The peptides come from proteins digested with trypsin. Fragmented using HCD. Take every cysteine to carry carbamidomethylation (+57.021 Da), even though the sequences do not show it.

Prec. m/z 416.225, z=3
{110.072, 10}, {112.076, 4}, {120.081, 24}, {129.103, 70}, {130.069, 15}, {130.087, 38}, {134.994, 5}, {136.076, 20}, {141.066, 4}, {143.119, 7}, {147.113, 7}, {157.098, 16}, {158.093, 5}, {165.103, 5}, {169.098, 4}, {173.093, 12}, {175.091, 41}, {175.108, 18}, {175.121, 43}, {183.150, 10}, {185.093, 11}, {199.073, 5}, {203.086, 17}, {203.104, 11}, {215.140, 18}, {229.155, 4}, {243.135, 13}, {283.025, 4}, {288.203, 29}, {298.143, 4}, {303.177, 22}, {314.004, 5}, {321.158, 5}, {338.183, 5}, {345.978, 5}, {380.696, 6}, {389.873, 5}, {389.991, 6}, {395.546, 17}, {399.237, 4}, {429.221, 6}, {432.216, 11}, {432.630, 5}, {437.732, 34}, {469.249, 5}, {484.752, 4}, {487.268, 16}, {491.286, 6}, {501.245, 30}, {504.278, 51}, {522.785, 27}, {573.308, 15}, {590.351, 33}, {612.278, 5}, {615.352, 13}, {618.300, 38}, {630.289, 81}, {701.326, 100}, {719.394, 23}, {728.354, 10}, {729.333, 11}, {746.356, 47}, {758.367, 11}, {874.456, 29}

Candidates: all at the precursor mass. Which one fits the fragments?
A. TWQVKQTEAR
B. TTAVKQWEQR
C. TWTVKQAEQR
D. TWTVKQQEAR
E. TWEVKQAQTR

Answer B: TTAVKQWEQR. Matched b and y ions by option: 2 for A, 11 for B, 4 for C, 2 for D and 2 for E.

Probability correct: 99%
Peaks accounted for: 158.093: y1-NH3; 175.108: a2; 175.121: y1; 185.093: b2-H2O; 203.104: b2; 303.177: y2; 429.221: y6-NH3++; 432.216: y3; 437.732: y6++; 487.268: y7++; 522.785: y8++; 573.308: y9++; 618.300: y4; 728.354: y5-H2O; 729.333: y5-NH3; 746.356: y5; 874.456: y6